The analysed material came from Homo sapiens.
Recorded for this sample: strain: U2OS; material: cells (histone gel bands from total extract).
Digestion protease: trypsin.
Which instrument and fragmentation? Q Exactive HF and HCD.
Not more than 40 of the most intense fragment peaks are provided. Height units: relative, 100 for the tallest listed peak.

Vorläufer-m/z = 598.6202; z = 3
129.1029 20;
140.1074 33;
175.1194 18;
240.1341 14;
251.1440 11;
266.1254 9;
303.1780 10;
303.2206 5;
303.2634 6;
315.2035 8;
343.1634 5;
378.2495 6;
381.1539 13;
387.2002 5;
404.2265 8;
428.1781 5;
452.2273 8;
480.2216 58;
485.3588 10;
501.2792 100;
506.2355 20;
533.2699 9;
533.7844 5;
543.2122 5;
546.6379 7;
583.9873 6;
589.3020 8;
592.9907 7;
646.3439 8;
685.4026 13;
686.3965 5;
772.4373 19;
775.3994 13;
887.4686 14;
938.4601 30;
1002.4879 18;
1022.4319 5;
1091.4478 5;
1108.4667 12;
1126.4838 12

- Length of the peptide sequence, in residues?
  Residue count: 15.

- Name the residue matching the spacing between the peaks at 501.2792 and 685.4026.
  With a residue mass of 184.1212, lysine (K) with propionylation matches the gap of 184.1234.

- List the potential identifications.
  HQDVPSQDDSK(+56.03)PTQR
Est. probability: 90%

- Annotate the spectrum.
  {"y1": 175.12, "y4²⁺": 251.14, "b2": 266.13, "y2": 303.18, "internal QDV": 343.16, "b3": 381.15, "y3-NH3": 387.20, "y3": 404.23, "internal PSQD": 428.18, "a4": 452.23, "b4": 480.22, "y4": 501.28, "y5": 685.40, "y6": 772.44, "y7": 887.47, "y8": 1002.49, "b9": 1022.43, "b10-H2O": 1091.45}

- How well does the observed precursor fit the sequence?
  Calc. m/z 598.6186, error +2.7 ppm.